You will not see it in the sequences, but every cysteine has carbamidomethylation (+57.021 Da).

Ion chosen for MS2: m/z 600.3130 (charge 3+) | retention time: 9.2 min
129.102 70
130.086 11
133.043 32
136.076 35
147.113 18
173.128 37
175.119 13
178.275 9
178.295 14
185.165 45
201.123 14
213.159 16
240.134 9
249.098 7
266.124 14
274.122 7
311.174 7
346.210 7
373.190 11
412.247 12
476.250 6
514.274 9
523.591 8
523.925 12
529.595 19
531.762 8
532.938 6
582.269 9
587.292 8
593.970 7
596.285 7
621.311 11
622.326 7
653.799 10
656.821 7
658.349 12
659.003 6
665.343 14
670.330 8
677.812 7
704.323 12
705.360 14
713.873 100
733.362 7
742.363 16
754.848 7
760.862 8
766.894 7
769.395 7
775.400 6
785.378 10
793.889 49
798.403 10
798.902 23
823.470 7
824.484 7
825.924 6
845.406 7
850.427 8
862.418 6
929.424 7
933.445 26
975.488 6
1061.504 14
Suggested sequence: VLCPSNSQRVPSQAQK
ID confidence: highly likely, 90%
Other possibilities: none
PTMs: only the fixed ones; Formula: C74H127N25O25S; Matched intensity: 48%; Source protein: Aurora kinase A (Aurka, P97477); Protein positions: 46-61; Neutral mass: 1797.917 Da; Residues the ladder does not order: S5-V10, P11-Q13, A14-Q15
Assigned peaks:
129.102 70 y1-H2O
130.086 11 y1-NH3
133.043 32 imm C(cam)
136.076 35 ?
147.113 18 y1
173.128 37 ?
175.119 13 ?
178.275 9 ?
178.295 14 ?
185.165 45 a2
201.123 14 ?
213.159 16 b2
240.134 9 ?
249.098 7 ?
266.124 14 ?
274.122 7 ?
311.174 7 ?
346.210 7 y3
373.190 11 b3
412.247 12 ?
476.250 6 y13+++
514.274 9 ?
523.591 8 ?
523.925 12 ?
529.595 19 y14+++
531.762 8 ?
532.938 6 ?
582.269 9 ?
587.292 8 ?
593.970 7 ?
596.285 7 ?
621.311 11 ?
622.326 7 ?
653.799 10 ?
656.821 7 ?
658.349 12 y6
659.003 6 ?
665.343 14 y12++
670.330 8 internal PSNSQR
677.812 7 ?
704.323 12 ?
705.360 14 y13-NH3++
713.873 100 y13++
733.362 7 ?
742.363 16 ?
754.848 7 ?
760.862 8 ?
766.894 7 ?
769.395 7 ?
775.400 6 ?
785.378 10 y14-NH3++
793.889 49 y14++
798.403 10 ?
798.902 23 ?
823.470 7 ?
824.484 7 ?
825.924 6 ?
845.406 7 ?
850.427 8 y15++
862.418 6 ?
929.424 7 ?
933.445 26 ?
975.488 6 ?
1061.504 14 ?

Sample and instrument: Source organism: Mus musculus. The sample: material: chromatoid body from testis; genotype: Smg6 germ-cell conditional knockout (Ngn3-Cre); extract: DDX4 immunoprecipitation (chromatoid body isolation). Digest: trypsin. Instrument: LTQ Orbitrap Elite (fragmentation by HCD).